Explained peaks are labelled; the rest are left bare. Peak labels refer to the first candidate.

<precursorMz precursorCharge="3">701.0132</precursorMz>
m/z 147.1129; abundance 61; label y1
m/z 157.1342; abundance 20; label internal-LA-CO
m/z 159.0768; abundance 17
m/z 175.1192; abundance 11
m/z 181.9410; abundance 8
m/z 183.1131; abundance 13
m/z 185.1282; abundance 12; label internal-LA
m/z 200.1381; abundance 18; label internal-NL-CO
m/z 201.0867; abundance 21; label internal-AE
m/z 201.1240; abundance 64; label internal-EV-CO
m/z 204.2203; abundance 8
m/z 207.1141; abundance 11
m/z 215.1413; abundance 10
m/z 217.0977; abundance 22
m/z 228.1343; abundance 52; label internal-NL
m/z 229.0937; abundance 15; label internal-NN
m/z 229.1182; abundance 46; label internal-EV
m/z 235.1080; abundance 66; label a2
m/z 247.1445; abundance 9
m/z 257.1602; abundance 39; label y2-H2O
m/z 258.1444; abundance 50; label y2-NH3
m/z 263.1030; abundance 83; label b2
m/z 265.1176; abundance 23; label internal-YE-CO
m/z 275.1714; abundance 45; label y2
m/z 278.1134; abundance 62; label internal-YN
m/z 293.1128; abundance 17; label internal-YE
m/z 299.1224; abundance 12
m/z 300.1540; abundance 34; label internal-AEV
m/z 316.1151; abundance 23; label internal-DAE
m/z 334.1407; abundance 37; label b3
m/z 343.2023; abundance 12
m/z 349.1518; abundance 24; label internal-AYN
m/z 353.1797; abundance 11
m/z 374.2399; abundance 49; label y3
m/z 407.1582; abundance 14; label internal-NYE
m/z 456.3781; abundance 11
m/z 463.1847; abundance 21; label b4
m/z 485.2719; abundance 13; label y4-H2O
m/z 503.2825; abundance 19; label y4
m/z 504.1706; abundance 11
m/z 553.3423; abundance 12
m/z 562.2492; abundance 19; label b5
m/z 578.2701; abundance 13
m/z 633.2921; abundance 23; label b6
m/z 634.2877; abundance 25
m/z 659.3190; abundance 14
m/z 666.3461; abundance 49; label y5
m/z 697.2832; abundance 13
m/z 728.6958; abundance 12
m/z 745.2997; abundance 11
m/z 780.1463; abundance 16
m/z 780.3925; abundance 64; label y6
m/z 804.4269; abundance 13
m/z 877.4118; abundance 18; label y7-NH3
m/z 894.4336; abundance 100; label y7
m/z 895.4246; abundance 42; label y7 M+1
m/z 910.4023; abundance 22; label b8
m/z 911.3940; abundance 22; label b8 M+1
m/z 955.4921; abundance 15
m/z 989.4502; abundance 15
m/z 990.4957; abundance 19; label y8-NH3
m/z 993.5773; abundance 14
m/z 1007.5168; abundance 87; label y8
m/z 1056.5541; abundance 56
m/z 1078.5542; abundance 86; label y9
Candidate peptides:
  FDAEVAYNLALNNYEVQK: 99%
Modified residues: none | Molecular formula: C95H141N23O31 | Calculated mass: 2100.0164 Da | Precursor mass error: +0.7 ppm | Bonds covered: 15 of 17 | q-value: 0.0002 | Measured neutral mass: 2100.018 Da | Residues the ladder does not order: F1-D2, Y7-N8

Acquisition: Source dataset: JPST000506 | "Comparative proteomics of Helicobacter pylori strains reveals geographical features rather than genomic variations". Sample conditions: organism: Helicobacter pylori. Digestion of the proteins employed trypsin.